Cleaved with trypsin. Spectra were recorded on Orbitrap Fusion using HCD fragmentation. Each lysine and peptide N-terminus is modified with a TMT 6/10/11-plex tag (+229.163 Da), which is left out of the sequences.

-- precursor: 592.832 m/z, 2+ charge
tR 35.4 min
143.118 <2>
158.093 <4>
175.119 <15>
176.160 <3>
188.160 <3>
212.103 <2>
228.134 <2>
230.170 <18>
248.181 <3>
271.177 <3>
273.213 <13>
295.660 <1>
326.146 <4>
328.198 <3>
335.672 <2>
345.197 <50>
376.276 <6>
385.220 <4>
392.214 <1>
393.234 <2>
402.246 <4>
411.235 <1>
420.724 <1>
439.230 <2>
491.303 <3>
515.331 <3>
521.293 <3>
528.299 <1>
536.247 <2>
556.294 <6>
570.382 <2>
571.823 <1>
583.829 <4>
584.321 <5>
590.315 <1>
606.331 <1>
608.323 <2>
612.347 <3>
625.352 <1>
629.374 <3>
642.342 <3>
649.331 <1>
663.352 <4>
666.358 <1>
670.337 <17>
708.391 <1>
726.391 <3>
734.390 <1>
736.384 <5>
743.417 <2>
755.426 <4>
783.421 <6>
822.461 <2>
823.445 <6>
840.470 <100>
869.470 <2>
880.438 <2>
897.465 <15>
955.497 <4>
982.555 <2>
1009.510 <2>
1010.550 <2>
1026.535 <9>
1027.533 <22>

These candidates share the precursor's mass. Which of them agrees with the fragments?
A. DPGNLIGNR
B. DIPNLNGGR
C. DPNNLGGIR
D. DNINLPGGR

Choose C, DPNNLGGIR.

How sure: high
Marked peaks: 158.093 = y1-NH3+ | 175.119 = y1+ | 212.103 = int(PN) | 228.134 = int(NL) | 230.170 = cleaved tag | 271.177 = y2-NH3+ | 326.146 = int(PNN) | 328.198 = y3-NH3+ | 345.197 = b1+ | 385.220 = y4-NH3+ | 402.246 = y4+ | 439.230 = int(PNNL) | 515.331 = y5+ | 528.299 = a3+ | 556.294 = b3+ | 583.829 = parent-H2O++ | 584.321 = parent-NH3++ | 612.347 = y6-NH3+ | 629.374 = y6+ | 642.342 = a4+ | 670.337 = b4+ | 726.391 = y7-NH3+ | 743.417 = y7+ | 755.426 = a5+ | 783.421 = b5+ | 823.445 = y8-NH3+ | 840.470 = y8+ | 869.470 = a7+ | 880.438 = b7-NH3+ | 897.465 = b7+ | 982.555 = a8+ | 1010.550 = b8+